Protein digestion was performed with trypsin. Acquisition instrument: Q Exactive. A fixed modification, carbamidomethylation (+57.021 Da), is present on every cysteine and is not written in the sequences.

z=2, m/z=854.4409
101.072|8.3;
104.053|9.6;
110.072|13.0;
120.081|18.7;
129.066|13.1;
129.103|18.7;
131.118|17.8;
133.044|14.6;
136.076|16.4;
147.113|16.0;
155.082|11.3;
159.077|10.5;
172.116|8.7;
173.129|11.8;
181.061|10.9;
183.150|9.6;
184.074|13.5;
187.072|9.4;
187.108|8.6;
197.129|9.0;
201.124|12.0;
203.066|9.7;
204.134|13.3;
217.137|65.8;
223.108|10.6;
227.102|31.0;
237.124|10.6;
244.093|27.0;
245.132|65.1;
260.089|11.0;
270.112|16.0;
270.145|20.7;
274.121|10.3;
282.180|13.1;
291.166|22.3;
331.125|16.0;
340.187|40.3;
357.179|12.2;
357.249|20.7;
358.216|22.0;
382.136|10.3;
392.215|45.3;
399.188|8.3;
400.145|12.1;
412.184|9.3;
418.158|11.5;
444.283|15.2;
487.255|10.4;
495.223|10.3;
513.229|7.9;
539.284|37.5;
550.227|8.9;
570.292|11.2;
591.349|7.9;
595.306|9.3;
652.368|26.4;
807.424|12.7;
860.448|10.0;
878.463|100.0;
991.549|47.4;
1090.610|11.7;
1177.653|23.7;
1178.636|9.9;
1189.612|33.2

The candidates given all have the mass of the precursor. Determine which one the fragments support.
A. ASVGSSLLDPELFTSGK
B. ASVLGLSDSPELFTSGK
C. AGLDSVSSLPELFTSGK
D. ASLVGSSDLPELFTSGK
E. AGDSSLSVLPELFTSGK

The answer is AGDSSLSVLPELFTSGK, option E. For the b and y ions, the match counts are 8 for A, 8 for B, 10 for C, 9 for D and 14 for E.

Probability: 99%
Identified fragments: 147.113 = y1 | 204.134 = y2 | 291.166 = y3 | 392.215 = y4 | 539.284 = y5 | 652.368 = y6 | 878.463 = y8 | 991.549 = y9 | 1090.610 = y10 | 1177.653 = y11 | 129.066 = b2 | 244.093 = b3 | 331.125 = b4 | 418.158 = b5 | 129.103 = y1-H2O | 187.108 = y2-NH3 | 860.448 = y8-H2O | 400.145 = b5-H2O | 513.229 = b6-H2O | 101.072 = a2 | 173.129 = internal SL-CO | 201.124 = internal SL | 203.066 = internal DS | 227.102 = internal PE | 260.089 = internal GDS | 340.187 = internal LPE | 487.255 = internal PELF | 120.081 = imm. F